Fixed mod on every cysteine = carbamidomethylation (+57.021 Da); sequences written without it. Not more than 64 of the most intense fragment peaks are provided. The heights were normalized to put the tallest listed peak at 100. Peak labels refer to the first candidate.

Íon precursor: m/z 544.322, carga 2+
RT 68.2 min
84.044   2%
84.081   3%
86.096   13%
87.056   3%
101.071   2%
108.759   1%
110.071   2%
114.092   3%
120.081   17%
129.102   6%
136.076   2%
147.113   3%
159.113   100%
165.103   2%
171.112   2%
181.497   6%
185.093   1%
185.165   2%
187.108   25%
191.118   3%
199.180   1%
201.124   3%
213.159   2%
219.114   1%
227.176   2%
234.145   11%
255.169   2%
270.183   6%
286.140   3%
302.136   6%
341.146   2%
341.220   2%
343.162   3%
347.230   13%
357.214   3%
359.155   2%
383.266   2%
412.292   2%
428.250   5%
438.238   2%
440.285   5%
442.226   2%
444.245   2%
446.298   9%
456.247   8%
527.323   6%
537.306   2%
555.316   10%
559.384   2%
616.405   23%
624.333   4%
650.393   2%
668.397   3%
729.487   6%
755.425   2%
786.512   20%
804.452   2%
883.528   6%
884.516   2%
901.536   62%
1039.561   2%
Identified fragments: 147.113 = y1 +K | 234.145 = y2 +S | 347.230 = y3 +I | 446.298 = y4 +V | 559.384 = y5 +L | 616.405 = y6 +G | 729.487 = y7 +L | 786.512 = y8 +G | 901.536 = y9 +D | 187.108 = b2 +SV | 302.136 = b3 +D | 359.155 = b4 +G | 129.102 = y1-H2O | 883.528 = y9-H2O | 884.516 = y9-NH3 | 341.146 = b4-H2O | 624.333 = b7-H2O | 159.113 = a2 | 171.112 = internal-GL | 185.165 = internal-LV-CO | 201.124 = internal-IS | 213.159 = internal-LV | 270.183 = internal-GLV | 286.140 = internal-DGL | 341.220 = internal-GLGL | 343.162 = internal-DGLG | 383.266 = internal-LGLV | 84.081 = Imm-K-NH3 | 86.096 = Imm-L/I
Top candidate: SVDGLGLVISK
Probability: 99%
Modified residues: none | Calculated monoisotopic mass: 1086.6285 Da | From protein: poly(ADP-ribose) glycohydrolase (TGME49_280380, A0A125YTH0) | Organism: Toxoplasma gondii | Measured neutral mass: 1086.629 Da

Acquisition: Species: Toxoplasma gondii ME49. Sample conditions: strain: ME49; extract: in-gel tryptic digest. Protease for the digest: trypsin. Mass spectrometer used: Orbitrap Eclipse.